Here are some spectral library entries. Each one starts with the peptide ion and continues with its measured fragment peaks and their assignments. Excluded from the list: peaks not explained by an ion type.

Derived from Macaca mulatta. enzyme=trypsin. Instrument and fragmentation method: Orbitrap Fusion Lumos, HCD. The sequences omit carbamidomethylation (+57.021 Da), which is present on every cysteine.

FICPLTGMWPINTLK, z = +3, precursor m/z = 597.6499
147.113 47 y1
159.092 719 imm. W
183.150 85 int PL-CO
211.145 53 int PL
233.166 227 a2
261.161 74 b2
312.193 38 int PLT
325.189 71 int PIN
343.218 162 y6++
361.249 34 y3
371.176 98 int ICP
421.193 76 b3
426.237 92 int PINT
427.745 78 y7-NH3++
436.254 24 y7++
458.266 32 y4-NH3
475.290 141 y4
500.256 30 int PLTGM
539.320 42 int PINTL
588.373 73 y5
631.328 29 b5
667.420 22 y6-H2O
668.404 30 y6-NH3
685.427 999 y6
685.881 31 y12++
732.386 23 b6
757.376 21 y13-NH3++
761.408 46 a7
765.892 22 y13++
771.386 43 b7-H2O
789.395 138 b7
871.506 177 y7
892.447 32 a8
902.434 22 b8-H2O
903.436 24 b8-H2O 13C
920.439 122 b8
1059.577 41 y9
Probability correct: 0.99

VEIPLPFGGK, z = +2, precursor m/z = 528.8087
120.080 43 imm. F
129.102 22 y1-H2O
183.149 68 int IP-CO
201.123 319 a2
211.144 56 int IP
229.118 979 b2
261.156 46 y3
342.202 39 b3
358.211 122 y7++
414.752 57 y8++
505.278 599 y5
618.360 74 y6
715.414 999 y7
828.497 216 y8
Probability correct: 0.99

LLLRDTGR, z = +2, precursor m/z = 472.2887
112.087 76 imm. R-NH3
157.108 49 y1-H2O
158.092 87 y1-NH3
175.119 245 y1
199.181 642 a2
227.176 315 b2
232.142 47 y2
333.189 999 y3
350.690 62 y6-NH3++
359.203 111 y6++
407.233 87 y7-NH3++
448.218 133 y4
463.277 49 precursor-H2O++
463.777 299 precursor-NH3++
496.362 92 b4
587.293 191 y5-NH3
611.389 820 b5
700.377 863 y6-NH3
741.467 50 a7
769.457 110 b7
813.459 343 y7-NH3
Probability correct: 0.99